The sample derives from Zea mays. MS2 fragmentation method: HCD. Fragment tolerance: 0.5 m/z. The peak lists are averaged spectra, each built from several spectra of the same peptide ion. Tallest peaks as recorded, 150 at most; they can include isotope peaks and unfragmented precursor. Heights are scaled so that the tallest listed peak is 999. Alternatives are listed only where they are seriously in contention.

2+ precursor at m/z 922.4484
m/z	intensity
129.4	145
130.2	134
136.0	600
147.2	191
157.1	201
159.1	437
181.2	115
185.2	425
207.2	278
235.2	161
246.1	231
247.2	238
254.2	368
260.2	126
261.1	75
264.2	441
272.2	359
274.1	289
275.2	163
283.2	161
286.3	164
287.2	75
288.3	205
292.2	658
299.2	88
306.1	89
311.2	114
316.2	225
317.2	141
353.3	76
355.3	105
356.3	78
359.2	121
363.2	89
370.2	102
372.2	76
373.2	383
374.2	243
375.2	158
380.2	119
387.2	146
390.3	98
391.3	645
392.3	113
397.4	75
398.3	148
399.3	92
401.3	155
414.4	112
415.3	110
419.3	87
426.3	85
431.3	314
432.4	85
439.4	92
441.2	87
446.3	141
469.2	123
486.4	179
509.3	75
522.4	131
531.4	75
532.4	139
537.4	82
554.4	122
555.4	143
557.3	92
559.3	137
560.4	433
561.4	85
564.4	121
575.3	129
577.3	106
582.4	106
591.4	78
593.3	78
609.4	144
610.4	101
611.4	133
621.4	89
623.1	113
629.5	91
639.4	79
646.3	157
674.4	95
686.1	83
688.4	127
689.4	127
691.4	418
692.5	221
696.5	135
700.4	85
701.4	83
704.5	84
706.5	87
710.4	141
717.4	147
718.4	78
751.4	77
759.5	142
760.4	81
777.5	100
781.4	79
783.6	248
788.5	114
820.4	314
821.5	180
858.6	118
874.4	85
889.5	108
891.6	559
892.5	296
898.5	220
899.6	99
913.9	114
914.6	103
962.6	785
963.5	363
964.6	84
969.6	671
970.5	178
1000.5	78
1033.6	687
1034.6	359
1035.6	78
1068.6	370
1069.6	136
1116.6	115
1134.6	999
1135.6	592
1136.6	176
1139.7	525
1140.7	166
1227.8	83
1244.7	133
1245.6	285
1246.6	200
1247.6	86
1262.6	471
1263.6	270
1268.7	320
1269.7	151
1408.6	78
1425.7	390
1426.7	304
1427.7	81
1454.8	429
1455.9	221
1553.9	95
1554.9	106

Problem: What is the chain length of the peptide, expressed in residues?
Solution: Residue count: 17.

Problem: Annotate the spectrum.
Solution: 147.2 = y1 +K, 246.1 = y2 +V, 431.3 = y4 +NA, 560.4 = y5 +E, 691.4 = y6 +M, 820.4 = y7 +E, 891.6 = y8 +A, 446.3 = y8(2+), 962.6 = y9 +A, 1033.6 = y10 +A, 1134.6 = y11 +T, 1262.6 = y12 +Q, 1425.7 = y13 +Y, 185.2 = b2 +LA, 272.2 = b3 +S, 419.3 = b4 +F, 582.4 = b5 +Y, 710.4 = b6 +Q, 674.4 = y6-NH3, 874.4 = y8-NH3, 1116.6 = y11-H2O, 1244.7 = y12-H2O, 1245.6 = y12-NH3, 1408.6 = y13-NH3, 254.2 = b3-H2O, 401.3 = b4-H2O, 564.4 = b5-H2O, 157.1 = a2, 391.3 = a4, 554.4 = a5, 136.0 = imm(Y), 432.4 = y4+i, 561.4 = y5+i, 821.5 = y7+i, 892.5 = y8+i, 963.5 = y9+i, 1034.6 = y10+i, 1135.6 = y11+i, 1246.6 = y12-NH3+i, 1263.6 = y12+i, 1426.7 = y13+i

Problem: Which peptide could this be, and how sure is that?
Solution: LASFYQTAAAEMENAVK, 0.99

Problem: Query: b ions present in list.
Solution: b2, b3, b4, b5 and b6.

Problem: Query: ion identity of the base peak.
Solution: m/z 1134.6 corresponds to y11, i.e. the last 11 residues (TAAAEMENAVK), charge 1+.

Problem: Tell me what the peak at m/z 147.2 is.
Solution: Peak m/z 147.2 -> y1: the last residue (K), charge 1+.